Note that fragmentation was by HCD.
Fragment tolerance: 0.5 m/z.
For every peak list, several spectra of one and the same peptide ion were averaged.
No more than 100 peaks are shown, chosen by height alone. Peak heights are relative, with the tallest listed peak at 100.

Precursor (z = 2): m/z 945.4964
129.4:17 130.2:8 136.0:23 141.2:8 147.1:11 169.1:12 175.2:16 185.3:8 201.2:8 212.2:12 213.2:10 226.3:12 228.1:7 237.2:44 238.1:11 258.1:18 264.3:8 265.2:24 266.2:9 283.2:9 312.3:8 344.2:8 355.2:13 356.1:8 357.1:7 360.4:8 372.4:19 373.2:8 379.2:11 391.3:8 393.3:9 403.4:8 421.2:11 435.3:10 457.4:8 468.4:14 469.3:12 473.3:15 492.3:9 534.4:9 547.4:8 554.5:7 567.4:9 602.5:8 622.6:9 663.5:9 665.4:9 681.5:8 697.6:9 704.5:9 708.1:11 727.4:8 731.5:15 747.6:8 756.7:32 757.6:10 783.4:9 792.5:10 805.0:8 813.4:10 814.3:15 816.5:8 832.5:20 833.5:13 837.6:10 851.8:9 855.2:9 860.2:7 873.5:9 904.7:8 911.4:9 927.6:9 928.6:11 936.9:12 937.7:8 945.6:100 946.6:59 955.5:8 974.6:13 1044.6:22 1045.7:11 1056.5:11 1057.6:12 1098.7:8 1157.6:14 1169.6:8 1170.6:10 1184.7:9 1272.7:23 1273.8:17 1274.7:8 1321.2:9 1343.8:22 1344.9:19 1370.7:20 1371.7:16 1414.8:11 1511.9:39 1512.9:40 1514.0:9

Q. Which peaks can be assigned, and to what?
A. 147.1 [y1 +K], 372.4 [y3 +PK], 473.3 [y4 +T], 602.5 [y5 +E], 731.5 [y6 +E], 832.5 [y7 +T], 1044.6 [y9 +VL], 1157.6 [y10 +L], 1272.7 [y11 +D], 1343.8 [y12 +A], 1414.8 [y13 +A], 708.1 [y13++], 1511.9 [y14 +P], 756.7 [y14++], 265.2 [b2 +TY], 379.2 [b3 +N], 547.4 [b5 +PA], 237.2 [a2], 927.6 [y8-H2O or b9-H2O], 136.0 [imm(Y)], 833.5 [y7 M+1], 1045.7 [y9 M+1], 1273.8 [y11 M+1], 1344.9 [y12 M+1], 1512.9 [y14 M+1]

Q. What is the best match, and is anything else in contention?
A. TYNPAADLVLTEETPKK [near certain, 99%]

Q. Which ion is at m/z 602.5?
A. The ion observed at m/z 602.5 is y5. It represents the last 5 residues (ETPKK), charge 1+.

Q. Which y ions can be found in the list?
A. y1, y3, y4, y5, y6, y7, y9, y10, y11, y12, y13 and y14.

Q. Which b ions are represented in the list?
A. b2, b3 and b5.